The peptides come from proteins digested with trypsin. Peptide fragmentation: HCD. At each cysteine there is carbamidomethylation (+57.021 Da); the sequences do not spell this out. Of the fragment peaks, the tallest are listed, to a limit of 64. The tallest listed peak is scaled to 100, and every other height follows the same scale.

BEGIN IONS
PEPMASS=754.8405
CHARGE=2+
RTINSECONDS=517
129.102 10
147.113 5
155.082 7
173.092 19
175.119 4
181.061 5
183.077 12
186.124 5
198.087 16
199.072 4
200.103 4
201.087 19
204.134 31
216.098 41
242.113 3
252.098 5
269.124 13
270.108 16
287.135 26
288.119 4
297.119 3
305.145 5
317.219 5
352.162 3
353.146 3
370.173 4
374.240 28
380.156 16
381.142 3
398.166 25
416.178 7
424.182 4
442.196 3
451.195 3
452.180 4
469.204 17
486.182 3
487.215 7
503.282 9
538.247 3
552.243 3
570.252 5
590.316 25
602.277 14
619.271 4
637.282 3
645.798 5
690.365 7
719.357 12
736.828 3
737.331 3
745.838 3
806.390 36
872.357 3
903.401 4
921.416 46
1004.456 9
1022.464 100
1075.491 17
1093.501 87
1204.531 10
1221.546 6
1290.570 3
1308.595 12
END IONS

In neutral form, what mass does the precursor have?
1507.666 Da, from (m/z − 1.00728) × 2.

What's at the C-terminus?
The residue is lysine (K).

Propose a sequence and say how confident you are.
- EASQATDSESEGLGK, almost certain

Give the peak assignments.
  129.10 y1-H2O
  147.11 y1
  173.09 a2
  183.08 b2-H2O
  186.12 y2-H2O
  198.09 internal-SQ-H2O
  200.10 internal-QA
  201.09 b2
  204.13 y2
  216.10 internal-SQ
  269.12 internal-ASQ-H2O
  270.11 b3-H2O
  287.14 internal-ASQ
  288.12 b3
  317.22 y3
  374.24 y4
  398.17 b4-H2O
  416.18 b4
  469.20 b5-H2O
  487.22 b5
  503.28 y5
  538.25 y11-H2O 2+
  570.25 b6-H2O
  590.32 y6
  602.28 y12-H2O 2+
  645.80 y13-H2O 2+
  719.36 y7
  745.84 prec-H2O 2+
  806.39 y8
  903.40 y9-H2O
  921.42 y9
  1004.46 y10-H2O
  1022.46 y10
  1075.49 y11-H2O
  1093.50 y11
  1204.53 y12-NH3
  1290.57 y13-H2O
  1308.60 y13

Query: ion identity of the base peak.
m/z 1022.464, ion y10, the last 10 residues (TDSESEGLGK), charge 1+.

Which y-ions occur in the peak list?
y1, y2, y3, y4, y5, y6, y7, y8, y9, y10, y11 and y13.

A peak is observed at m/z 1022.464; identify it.
m/z 1022.464 represents y10, namely the last 10 residues (TDSESEGLGK), charge 1+.

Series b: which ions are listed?
b2, b3, b4 and b5.